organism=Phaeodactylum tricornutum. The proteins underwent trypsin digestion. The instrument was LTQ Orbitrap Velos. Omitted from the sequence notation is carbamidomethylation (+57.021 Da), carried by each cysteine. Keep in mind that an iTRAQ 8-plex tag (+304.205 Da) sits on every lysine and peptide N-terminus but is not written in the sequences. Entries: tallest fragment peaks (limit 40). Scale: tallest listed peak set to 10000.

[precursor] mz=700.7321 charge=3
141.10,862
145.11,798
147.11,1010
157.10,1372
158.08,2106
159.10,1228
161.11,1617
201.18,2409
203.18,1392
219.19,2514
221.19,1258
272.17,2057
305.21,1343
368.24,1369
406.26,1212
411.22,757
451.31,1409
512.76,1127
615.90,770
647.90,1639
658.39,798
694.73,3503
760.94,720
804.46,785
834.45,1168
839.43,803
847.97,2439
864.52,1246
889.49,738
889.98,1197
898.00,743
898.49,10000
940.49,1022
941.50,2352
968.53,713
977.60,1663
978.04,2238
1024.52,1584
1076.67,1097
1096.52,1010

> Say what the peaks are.
y1 at 451.31, y4^2 at 368.24, y5 at 864.52, y6 at 977.60, y7 at 1076.67, y12^2 at 760.94, y13^2 at 804.46, y14^2 at 847.97, b1 at 406.26, b6 at 839.43, b8 at 1024.52, y10-NH3^2 at 658.39, precursor-H2O^3 at 694.73, intact tag at 305.21

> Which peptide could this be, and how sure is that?
1) TSSSTANAVLEAGRK (99%)

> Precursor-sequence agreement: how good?
The m/z calculates to 700.7338, so the error is -2.4 ppm.